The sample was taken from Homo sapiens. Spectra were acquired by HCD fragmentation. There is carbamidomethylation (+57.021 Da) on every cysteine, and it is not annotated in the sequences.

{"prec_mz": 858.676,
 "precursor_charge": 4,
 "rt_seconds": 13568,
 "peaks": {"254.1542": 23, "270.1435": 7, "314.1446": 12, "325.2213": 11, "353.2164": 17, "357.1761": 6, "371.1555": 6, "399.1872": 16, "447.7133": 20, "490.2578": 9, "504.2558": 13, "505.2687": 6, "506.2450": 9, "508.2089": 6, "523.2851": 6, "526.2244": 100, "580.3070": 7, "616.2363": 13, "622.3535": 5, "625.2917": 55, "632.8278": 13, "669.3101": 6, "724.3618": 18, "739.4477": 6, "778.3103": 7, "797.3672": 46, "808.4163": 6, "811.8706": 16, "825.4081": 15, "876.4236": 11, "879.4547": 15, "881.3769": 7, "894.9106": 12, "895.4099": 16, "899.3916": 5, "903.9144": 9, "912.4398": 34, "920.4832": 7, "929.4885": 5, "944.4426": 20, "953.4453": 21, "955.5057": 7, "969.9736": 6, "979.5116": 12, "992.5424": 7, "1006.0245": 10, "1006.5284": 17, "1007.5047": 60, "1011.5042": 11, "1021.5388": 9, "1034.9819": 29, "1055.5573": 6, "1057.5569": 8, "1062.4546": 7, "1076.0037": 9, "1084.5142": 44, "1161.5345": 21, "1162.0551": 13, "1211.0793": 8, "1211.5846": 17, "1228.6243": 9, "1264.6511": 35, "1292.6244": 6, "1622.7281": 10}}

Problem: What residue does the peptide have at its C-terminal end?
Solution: Histidine, H.

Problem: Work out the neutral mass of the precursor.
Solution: By the relation M = (m/z − 1.00728) × 4, M is 3430.675 Da.

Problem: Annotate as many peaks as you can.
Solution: y3 = 314.14; int. VPGV = 353.22; int. PDSA = 371.16; b6^2+ = 399.19; b7^2+ = 447.71; b8^2+ = 504.26; b4 = 506.25; y5-18 = 508.21; y5 = 526.22; int. PGMSEN = 616.24; y6 = 625.29; y13^2+ = 632.83; b5 = 669.31; y7 = 724.36; b6 = 797.37; b14^2+ = 811.87; y8 = 825.41; b16-18^2+ = 894.91; b16-18^2+ isotope = 895.41; b16^2+ = 903.91; y9 = 912.44; b17-18^2+ = 944.44; b17^2+ = 953.45; a8 = 979.51; b8 = 1007.50; y10 = 1011.50; b18^2+ = 1034.98; b19-17^2+ = 1076.00; b19^2+ = 1084.51; b22^2+ = 1211.08; b22^2+ isotope = 1211.58; y13 = 1264.65; b11 = 1292.62; b14 = 1622.73

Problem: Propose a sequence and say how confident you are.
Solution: RPHDYQPLPGMSENPSVYVPGVVSTVVPDSAH (0.99)

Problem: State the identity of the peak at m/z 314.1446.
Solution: The ion y3 accounts for m/z 314.1446: the last 3 residues (SAH), charge 1+.

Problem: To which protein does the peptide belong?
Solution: Splicing factor U2AF 65 kDa subunit (U2AF2, P26368), residues 228 to 259.

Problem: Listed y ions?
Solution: y3, y5, y6, y7, y8, y9, y10 and y13.